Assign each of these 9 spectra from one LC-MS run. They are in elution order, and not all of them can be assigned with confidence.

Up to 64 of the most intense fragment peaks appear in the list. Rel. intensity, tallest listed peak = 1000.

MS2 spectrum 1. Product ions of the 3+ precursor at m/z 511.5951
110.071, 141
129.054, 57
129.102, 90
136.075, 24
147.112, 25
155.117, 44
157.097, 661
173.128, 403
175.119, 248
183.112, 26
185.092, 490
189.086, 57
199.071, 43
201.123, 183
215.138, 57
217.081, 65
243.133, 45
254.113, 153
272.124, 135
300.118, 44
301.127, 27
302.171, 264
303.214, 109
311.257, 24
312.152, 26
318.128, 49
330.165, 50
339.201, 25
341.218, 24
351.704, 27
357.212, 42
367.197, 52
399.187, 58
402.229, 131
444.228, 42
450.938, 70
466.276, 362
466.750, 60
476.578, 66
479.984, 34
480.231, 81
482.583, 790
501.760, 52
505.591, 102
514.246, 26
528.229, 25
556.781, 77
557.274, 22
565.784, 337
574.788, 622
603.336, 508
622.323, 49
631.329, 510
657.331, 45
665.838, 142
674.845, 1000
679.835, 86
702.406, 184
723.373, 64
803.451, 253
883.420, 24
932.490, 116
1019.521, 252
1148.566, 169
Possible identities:
1. SPSLQ(+0.98)SETVHYKR (0.99)
Protein match: E3 ubiquitin-protein ligase MGRN1 (MGRN1, O60291)
Residues whose order the peaks leave open: none
Annotation: immonium H = 110.07; immonium Y = 136.08; a2 = 157.10; internal SL-CO = 173.13; y1 = 175.12; internal SL-H2O = 183.11; b2 = 185.09; internal Q(+0.98)S-CO = 189.09; internal Q(+0.98)S-H2O = 199.07; internal SL = 201.12; internal LQ(+0.98)-CO = 215.14; internal Q(+0.98)S = 217.08; internal LQ(+0.98) = 243.13; b3-H2O = 254.11; b3 = 272.12; internal SET-H2O = 300.12; internal HY = 301.13; y4 2+ = 302.17; y2 = 303.21; internal SLQ(+0.98)-H2O = 312.15; internal SET = 318.13; internal SLQ(+0.98) = 330.17; y5 2+ = 351.70; b4-H2O = 367.20; y6 2+ = 402.23; y3 = 466.28; y7 2+ = 466.75; y12 3+ = 482.58; prec-H2O 3+ = 505.59; b5 = 514.25; y9-H2O 2+ = 565.78; y9 2+ = 574.79; y4 = 603.34; y10-H2O 2+ = 622.32; y10 2+ = 631.33; y11-H2O 2+ = 665.84; y11 2+ = 674.85; b12 2+ = 679.84; y5 = 702.41; y12 2+ = 723.37; y6 = 803.45; y7 = 932.49; y8 = 1019.52; y9 = 1148.57

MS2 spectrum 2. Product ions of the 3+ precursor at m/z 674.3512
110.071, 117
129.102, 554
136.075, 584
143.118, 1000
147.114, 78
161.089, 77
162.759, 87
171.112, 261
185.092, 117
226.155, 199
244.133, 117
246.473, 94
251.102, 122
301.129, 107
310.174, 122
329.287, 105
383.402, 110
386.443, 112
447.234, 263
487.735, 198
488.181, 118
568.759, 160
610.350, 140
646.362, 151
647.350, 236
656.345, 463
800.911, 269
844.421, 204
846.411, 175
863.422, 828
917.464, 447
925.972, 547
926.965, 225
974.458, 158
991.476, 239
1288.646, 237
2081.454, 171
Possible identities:
1. AVYSPKSPSLQSETVHYK (0.99)
Protein match: E3 ubiquitin-protein ligase MGRN1 (MGRN1, O60291)
Residues whose order the peaks leave open: A1-V2, P5-K6, P8-S9, S12-E13, T14-V15
Annotation: immonium H = 110.07; y1-H2O = 129.10; immonium Y = 136.08; a2 = 143.12; y1 = 147.11; b2 = 171.11; internal SP = 185.09; internal PK = 226.16; internal YS = 251.10; internal HY = 301.13; y2 = 310.17; y3 = 447.23; y8-NH3 2+ = 487.74; internal PKSPSL = 610.35; b6 = 646.36; y5 = 647.35; y14 2+ = 800.91; y15 2+ = 844.42; y7-NH3 = 846.41; y7 = 863.42; b9 = 917.46; y16 2+ = 925.97; y8-NH3 = 974.46; y8 = 991.48; y11 = 1288.65

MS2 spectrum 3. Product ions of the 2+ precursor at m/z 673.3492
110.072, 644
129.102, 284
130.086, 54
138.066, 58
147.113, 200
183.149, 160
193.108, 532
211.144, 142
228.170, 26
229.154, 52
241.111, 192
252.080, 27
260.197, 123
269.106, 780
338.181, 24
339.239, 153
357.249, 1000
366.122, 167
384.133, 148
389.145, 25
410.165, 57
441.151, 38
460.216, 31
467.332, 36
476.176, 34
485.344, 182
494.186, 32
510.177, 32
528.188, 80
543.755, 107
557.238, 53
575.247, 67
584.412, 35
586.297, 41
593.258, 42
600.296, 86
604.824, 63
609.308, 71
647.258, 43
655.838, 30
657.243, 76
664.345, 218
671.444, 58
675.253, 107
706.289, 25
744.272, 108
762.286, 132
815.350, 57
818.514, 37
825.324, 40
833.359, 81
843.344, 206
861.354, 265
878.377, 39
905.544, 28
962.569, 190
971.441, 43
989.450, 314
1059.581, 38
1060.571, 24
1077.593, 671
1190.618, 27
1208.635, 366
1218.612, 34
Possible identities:
1. HMDGSFSVKPLK (0.99)
Protein match: E3 ubiquitin-protein ligase MGRN1 (MGRN1, O60291)
Residues whose order the peaks leave open: none
Annotation: immonium H = 110.07; y1-H2O = 129.10; y1-NH3 = 130.09; y1 = 147.11; internal PL-CO = 183.15; internal PL = 211.14; internal VK = 228.17; a2 = 241.11; y2 = 260.20; b2 = 269.11; y3-H2O = 339.24; y3 = 357.25; b3-H2O = 366.12; b3 = 384.13; b4 = 441.15; y4-H2O = 467.33; y4 = 485.34; b5-H2O = 510.18; b5 = 528.19; b10 2+ = 543.76; y5 = 584.41; b11 2+ = 600.30; y11 2+ = 604.82; a6 = 647.26; b6-H2O = 657.24; prec-H2O 2+ = 664.35; y6 = 671.44; b6 = 675.25; b7-H2O = 744.27; b7 = 762.29; y7 = 818.51; a8 = 833.36; b8-H2O = 843.34; b8 = 861.35; y8 = 905.54; y9 = 962.57; b9-H2O = 971.44; b9 = 989.45; y10-H2O = 1059.58; y10-NH3 = 1060.57; y10 = 1077.59; y11-H2O = 1190.62; y11 = 1208.64

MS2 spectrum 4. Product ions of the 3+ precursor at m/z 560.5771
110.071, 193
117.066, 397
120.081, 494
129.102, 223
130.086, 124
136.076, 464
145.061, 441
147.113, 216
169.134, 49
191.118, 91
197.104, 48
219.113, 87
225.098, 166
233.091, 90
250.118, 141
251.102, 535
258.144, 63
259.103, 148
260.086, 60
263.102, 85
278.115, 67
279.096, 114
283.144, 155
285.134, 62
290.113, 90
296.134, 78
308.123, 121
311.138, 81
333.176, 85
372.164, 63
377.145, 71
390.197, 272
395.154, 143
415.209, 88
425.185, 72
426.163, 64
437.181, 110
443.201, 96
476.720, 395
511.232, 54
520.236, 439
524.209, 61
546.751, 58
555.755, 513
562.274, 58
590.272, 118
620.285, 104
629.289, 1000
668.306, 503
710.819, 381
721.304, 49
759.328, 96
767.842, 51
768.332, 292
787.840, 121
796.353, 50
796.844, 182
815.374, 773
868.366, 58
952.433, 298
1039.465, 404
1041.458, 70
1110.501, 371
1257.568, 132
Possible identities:
1. SGN(+0.98)YFASHFFMGGEK (0.99)
Protein match: E3 ubiquitin-protein ligase MGRN1 (MGRN1, O60291)
Residues whose order the peaks leave open: F10-M11, G13-E14
Annotation: immonium H = 110.07; a2 = 117.07; immonium F = 120.08; y1-H2O = 129.10; y1-NH3 = 130.09; immonium Y = 136.08; b2 = 145.06; y1 = 147.11; internal FA-CO = 191.12; internal SH-CO = 197.10; internal FA = 219.11; internal SH = 225.10; internal N(+0.98)Y-CO = 251.10; y2-H2O = 258.14; b3 = 260.09; internal N(+0.98)Y = 279.10; internal YF-CO = 283.14; internal HF = 285.13; internal ASH = 296.13; internal YF = 311.14; y3 = 333.18; internal SHF = 372.16; y4 = 390.20; internal N(+0.98)YF = 426.16; internal FASH = 443.20; y8 2+ = 476.72; y9-H2O 2+ = 511.23; y9 2+ = 520.24; y10-H2O 2+ = 546.75; y10 2+ = 555.76; y11-H2O 2+ = 620.29; y11 2+ = 629.29; y6 = 668.31; y12 2+ = 710.82; y13-H2O 2+ = 759.33; y13 2+ = 768.33; y14-H2O 2+ = 787.84; y14 2+ = 796.84; y7 = 815.37; y8 = 952.43; y9 = 1039.47; y10 = 1110.50; y11 = 1257.57

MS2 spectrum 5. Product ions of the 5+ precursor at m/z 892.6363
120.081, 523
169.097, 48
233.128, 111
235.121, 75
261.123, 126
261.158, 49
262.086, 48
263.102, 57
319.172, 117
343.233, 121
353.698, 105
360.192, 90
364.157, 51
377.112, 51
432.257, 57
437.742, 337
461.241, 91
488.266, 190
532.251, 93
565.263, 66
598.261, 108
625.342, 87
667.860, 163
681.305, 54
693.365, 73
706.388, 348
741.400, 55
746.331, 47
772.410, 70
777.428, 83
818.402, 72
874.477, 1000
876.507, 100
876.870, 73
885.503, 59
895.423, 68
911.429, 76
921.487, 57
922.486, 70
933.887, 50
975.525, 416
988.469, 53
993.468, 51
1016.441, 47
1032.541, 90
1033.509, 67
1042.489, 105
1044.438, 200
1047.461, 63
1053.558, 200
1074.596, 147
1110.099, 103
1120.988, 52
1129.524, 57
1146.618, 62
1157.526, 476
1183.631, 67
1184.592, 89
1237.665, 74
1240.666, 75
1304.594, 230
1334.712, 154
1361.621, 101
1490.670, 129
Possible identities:
1. FDTPHPEGYLFGENM(+15.99)DLNFLGSRPVQFPYVTPAPHEPVK (0.99)
Protein match: E3 ubiquitin-protein ligase MGRN1 (MGRN1, O60291)
Residues whose order the peaks leave open: F1-D2, P4-H5, P6-Y9, N14-D16, G21-Q26, P34-E36, P37-K39
Annotation: immonium F = 120.08; internal PA = 169.10; internal PY-CO = 233.13; internal PH = 235.12; internal PY = 261.12; internal LF = 261.16; internal NM(+15.99) = 262.09; b2 = 263.10; y3 = 343.23; y6 2+ = 353.70; internal PYV = 360.19; b3 = 364.16; internal NM(+15.99)D = 377.11; y8 2+ = 437.74; internal PYVT = 461.24; y9 2+ = 488.27; internal PAPHE = 532.25; b5 = 598.26; y12 2+ = 667.86; b12 2+ = 681.31; y6 = 706.39; y13 2+ = 741.40; y7 = 777.43; y8 = 874.48; b16 2+ = 933.89; y9 = 975.53; b26 3+ = 993.47; a9 = 1016.44; y27 3+ = 1033.51; b27 3+ = 1042.49; b9 = 1044.44; b18 2+ = 1047.46; y19 2+ = 1053.56; y10 = 1074.60; y20 2+ = 1110.10; b19 2+ = 1120.99; a10 = 1129.52; b10 = 1157.53; y21 2+ = 1183.63; y11 = 1237.67; y22 2+ = 1240.67; b11 = 1304.59; y12 = 1334.71; b12 = 1361.62; b13 = 1490.67

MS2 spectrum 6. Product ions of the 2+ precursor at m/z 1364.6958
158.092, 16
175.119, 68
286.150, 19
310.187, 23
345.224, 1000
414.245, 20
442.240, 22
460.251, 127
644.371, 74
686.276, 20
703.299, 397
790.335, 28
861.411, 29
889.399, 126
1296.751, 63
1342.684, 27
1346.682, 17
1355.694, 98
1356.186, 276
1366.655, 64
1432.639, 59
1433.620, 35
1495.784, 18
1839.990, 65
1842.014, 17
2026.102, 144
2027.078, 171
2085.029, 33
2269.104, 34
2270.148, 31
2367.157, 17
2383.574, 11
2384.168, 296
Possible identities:
1. RETNSDSVPPGYEPISLLEALN(+0.98)GLR (0.90)
Protein match: E3 ubiquitin-protein ligase MGRN1 (MGRN1, O60291)
Residues whose order the peaks leave open: R1-E2, T3-D6, P9-E13, P14-E19, A20-L21, G23-L24
Annotation: y1-NH3 = 158.09; y1 = 175.12; b2 = 286.15; y3 = 345.22; y4-H2O = 442.24; y4 = 460.25; y6 = 644.37; b6-NH3 = 686.28; b6 = 703.30; b7 = 790.34; a8 = 861.41; b8 = 889.40; y12 = 1296.75; prec-H2O 2+ = 1355.69; prec-NH3 2+ = 1356.19; b13 = 1432.64; y17 = 1839.99; y19 = 2026.10; b19 = 2085.03; b21 = 2269.10; b22-NH3 = 2367.16; b22 = 2384.17

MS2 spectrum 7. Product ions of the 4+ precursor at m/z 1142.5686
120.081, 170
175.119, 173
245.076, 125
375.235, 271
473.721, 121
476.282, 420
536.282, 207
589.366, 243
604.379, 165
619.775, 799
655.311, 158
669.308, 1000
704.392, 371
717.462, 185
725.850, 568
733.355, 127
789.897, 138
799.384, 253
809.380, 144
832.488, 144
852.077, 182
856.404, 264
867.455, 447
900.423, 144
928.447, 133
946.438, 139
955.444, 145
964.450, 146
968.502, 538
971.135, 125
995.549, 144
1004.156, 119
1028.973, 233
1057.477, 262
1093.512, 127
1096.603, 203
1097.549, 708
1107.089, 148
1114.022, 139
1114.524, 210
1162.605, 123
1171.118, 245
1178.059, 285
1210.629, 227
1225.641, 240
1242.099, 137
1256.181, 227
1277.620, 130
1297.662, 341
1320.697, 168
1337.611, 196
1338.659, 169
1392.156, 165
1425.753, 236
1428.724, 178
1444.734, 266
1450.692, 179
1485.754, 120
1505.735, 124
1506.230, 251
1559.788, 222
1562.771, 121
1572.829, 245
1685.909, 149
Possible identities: no peptide assigned

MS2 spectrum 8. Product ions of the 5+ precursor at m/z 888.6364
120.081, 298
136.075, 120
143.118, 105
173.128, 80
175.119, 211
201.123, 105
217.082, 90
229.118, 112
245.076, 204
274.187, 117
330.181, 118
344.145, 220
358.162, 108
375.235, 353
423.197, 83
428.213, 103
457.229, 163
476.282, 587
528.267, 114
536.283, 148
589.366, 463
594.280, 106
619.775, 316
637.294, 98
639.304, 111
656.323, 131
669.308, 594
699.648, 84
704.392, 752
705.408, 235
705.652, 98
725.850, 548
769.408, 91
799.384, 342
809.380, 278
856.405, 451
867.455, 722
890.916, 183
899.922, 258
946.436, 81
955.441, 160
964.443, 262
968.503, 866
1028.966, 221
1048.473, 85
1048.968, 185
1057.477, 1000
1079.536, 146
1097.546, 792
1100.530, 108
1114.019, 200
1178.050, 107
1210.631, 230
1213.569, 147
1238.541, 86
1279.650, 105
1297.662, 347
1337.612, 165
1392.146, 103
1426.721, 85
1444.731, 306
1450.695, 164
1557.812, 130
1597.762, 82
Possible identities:
1. VADHIGSEHYEVLFNSEEGIQALDEVIFSLETYDITTVR (0.99)
Protein match: Asparagine synthetase [glutamine-hydrolyzing] (ASNS, P08243)
Residues whose order the peaks leave open: V1-H4, G6-E8, Y10-E11, L23-E25
Annotation: immonium F = 120.08; immonium Y = 136.08; a2 = 143.12; internal SL-CO = 173.13; y1 = 175.12; internal SL = 201.12; internal SE = 217.08; internal EV = 229.12; internal DE = 245.08; y2 = 274.19; internal DEV = 344.15; internal LDE = 358.16; y3 = 375.24; b4 = 423.20; internal EGIQ = 428.21; internal LDEV = 457.23; y4 = 476.28; b5 = 536.28; y5 = 589.37; b11 2+ = 619.78; b12 2+ = 669.31; y6 = 704.39; b13 2+ = 725.85; b14 2+ = 799.38; b8 = 809.38; b15 2+ = 856.41; y7 = 867.46; b16-H2O 2+ = 890.92; b16 2+ = 899.92; b9 = 946.44; b17-H2O 2+ = 955.44; b17 2+ = 964.44; y8 = 968.50; b18 2+ = 1028.97; b19-H2O 2+ = 1048.47; b19-NH3 2+ = 1048.97; b19 2+ = 1057.48; y9-H2O = 1079.54; y9 = 1097.55; b20 2+ = 1114.02; b21 2+ = 1178.05; y10 = 1210.63; b22 2+ = 1213.57; b11 = 1238.54; y11-H2O = 1279.65; y11 = 1297.66; b12 = 1337.61; b25 2+ = 1392.15; y12-H2O = 1426.72; y12 = 1444.73; b13 = 1450.70; y13 = 1557.81; b14 = 1597.76

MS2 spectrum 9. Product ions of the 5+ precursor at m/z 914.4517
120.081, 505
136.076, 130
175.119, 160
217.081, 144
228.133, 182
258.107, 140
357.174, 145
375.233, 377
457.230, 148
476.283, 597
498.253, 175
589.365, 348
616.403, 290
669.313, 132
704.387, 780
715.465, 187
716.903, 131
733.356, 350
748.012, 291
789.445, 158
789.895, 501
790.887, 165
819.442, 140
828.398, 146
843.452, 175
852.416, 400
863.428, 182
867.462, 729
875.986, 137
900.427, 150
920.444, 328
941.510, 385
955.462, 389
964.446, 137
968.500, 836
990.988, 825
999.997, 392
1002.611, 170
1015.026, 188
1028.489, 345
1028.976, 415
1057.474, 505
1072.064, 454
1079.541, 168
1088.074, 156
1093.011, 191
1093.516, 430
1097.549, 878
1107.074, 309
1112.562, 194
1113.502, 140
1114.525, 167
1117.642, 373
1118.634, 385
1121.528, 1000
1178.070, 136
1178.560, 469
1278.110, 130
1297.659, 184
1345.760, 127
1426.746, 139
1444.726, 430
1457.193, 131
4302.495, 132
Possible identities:
1. KVADHIGSEHYEVLFNSEEGIQ(+0.98)ALDEVIFSLETYDITTVR (0.50)
2. KVADHIGSEHYEVLFN(+0.98)SEEGIQALDEVIFSLETYDITTVR (0.20)
3. KVADHIGSEHYEVLFNSEEGIQALDEVIFSLETYDITTVR picked at isotope +1 (0.15)
Protein match: Asparagine synthetase [glutamine-hydrolyzing] (ASNS, P08243)
Annotation (top candidate): immonium F = 120.08; immonium Y = 136.08; y1 = 175.12; internal SE = 217.08; y3 = 375.23; internal LDEV = 457.23; y4 = 476.28; y5 = 589.37; y6 = 704.39; b13 2+ = 733.36; b20 3+ = 748.01; b14 2+ = 789.90; b23 3+ = 852.42; b15 2+ = 863.43; y7 = 867.46; b16 2+ = 920.44; b17-NH3 2+ = 955.46; y8 = 968.50; b18 2+ = 1028.49; y9-H2O = 1079.54; b19 2+ = 1093.01; b19 2+ 13C = 1093.52; y9 = 1097.55; b20 2+ = 1121.53; b21 2+ = 1178.07; b23 2+ = 1278.11; y11 = 1297.66; y12 = 1444.73

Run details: Sample source (organism): Homo sapiens. Digestion of the proteins employed trypsin. The peptide ions were fragmented by HCD.